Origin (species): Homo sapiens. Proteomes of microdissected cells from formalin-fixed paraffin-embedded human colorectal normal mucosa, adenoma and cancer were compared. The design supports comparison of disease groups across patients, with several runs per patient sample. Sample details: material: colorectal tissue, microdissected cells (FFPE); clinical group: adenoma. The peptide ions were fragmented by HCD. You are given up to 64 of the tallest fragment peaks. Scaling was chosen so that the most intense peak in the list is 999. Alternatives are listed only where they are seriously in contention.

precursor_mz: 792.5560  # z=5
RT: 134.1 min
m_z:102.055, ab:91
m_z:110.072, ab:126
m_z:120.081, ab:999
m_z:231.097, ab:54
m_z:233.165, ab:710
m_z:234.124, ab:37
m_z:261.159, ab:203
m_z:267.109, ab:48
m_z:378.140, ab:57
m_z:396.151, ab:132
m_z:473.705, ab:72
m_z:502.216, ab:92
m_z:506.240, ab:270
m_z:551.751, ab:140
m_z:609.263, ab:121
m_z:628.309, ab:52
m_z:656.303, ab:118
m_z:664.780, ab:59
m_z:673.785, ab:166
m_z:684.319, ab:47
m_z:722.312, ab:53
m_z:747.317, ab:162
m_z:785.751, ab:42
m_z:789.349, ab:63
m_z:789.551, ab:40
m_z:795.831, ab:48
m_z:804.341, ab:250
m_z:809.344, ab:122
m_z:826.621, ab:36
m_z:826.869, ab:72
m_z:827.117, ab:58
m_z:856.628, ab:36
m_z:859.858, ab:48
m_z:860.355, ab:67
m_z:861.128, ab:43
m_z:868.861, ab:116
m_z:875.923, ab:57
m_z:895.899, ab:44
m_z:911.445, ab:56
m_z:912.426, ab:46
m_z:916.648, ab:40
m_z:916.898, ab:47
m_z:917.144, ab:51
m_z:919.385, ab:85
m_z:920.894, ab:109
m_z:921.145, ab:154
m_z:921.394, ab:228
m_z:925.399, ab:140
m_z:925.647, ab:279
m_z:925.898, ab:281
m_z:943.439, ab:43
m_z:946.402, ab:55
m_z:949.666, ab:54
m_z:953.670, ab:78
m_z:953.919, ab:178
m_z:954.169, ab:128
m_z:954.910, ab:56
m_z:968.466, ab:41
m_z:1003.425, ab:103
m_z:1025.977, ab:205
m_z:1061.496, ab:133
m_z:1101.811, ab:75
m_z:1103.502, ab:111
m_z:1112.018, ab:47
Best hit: FLEEHPGGEEVLREQAGGDATENFEDVGHSTDAREM
Reliability: 0.99
Chemical formula: C165H248N48O64S
Calculated monoisotopic mass: 3957.7348 Da
Error: +2.2 ppm
Organism: Homo sapiens
Precursor neutral mass: 3957.744 Da
Labelled peaks:
m_z:102.055, ab:91, ann:Imm-E
m_z:110.072, ab:126, ann:Imm-H
m_z:120.081, ab:999, ann:Imm-F
m_z:231.097, ab:54, ann:internal TE
m_z:233.165, ab:710, ann:a2
m_z:234.124, ab:37, ann:none
m_z:261.159, ab:203, ann:b2
m_z:267.109, ab:48, ann:internal EH
m_z:378.140, ab:57, ann:internal EEH-H2O
m_z:396.151, ab:132, ann:internal EEH
m_z:473.705, ab:72, ann:y8(2+)
m_z:502.216, ab:92, ann:y9(2+)
m_z:506.240, ab:270, ann:y4
m_z:551.751, ab:140, ann:y10(2+)
m_z:609.263, ab:121, ann:y11(2+)
m_z:628.309, ab:52, ann:a5
m_z:656.303, ab:118, ann:b5
m_z:664.780, ab:59, ann:y12-H2O(2+)
m_z:673.785, ab:166, ann:y12(2+)
m_z:684.319, ab:47, ann:b19(3+)
m_z:722.312, ab:53, ann:y6
m_z:747.317, ab:162, ann:y13(2+)
m_z:785.751, ab:42, ann:none
m_z:789.349, ab:63, ann:none
m_z:789.551, ab:40, ann:none
m_z:795.831, ab:48, ann:y14-NH3(2+)
m_z:804.341, ab:250, ann:y14(2+)
m_z:809.344, ab:122, ann:y7
m_z:826.621, ab:36, ann:none
m_z:826.869, ab:72, ann:none
m_z:827.117, ab:58, ann:none
m_z:856.628, ab:36, ann:none
m_z:859.858, ab:48, ann:y15-H2O(2+)
m_z:860.355, ab:67, ann:y15-NH3(2+)
m_z:861.128, ab:43, ann:none
m_z:868.861, ab:116, ann:y15(2+)
m_z:875.923, ab:57, ann:b15(2+)
m_z:895.899, ab:44, ann:none
m_z:911.445, ab:56, ann:b16(2+)
m_z:912.426, ab:46, ann:none
m_z:916.648, ab:40, ann:none
m_z:916.898, ab:47, ann:none
m_z:917.144, ab:51, ann:none
m_z:919.385, ab:85, ann:y16(2+)
m_z:920.894, ab:109, ann:none
m_z:921.145, ab:154, ann:none
m_z:921.394, ab:228, ann:none
m_z:925.399, ab:140, ann:none
m_z:925.647, ab:279, ann:none
m_z:925.898, ab:281, ann:none
m_z:943.439, ab:43, ann:none
m_z:946.402, ab:55, ann:y8
m_z:949.666, ab:54, ann:none
m_z:953.670, ab:78, ann:none
m_z:953.919, ab:178, ann:none
m_z:954.169, ab:128, ann:none
m_z:954.910, ab:56, ann:y17(2+)
m_z:968.466, ab:41, ann:b18(2+)
m_z:1003.425, ab:103, ann:y9
m_z:1025.977, ab:205, ann:b19(2+)
m_z:1061.496, ab:133, ann:b20(2+)
m_z:1101.811, ab:75, ann:y31(3+)
m_z:1103.502, ab:111, ann:b21-NH3(2+)
m_z:1112.018, ab:47, ann:b21(2+)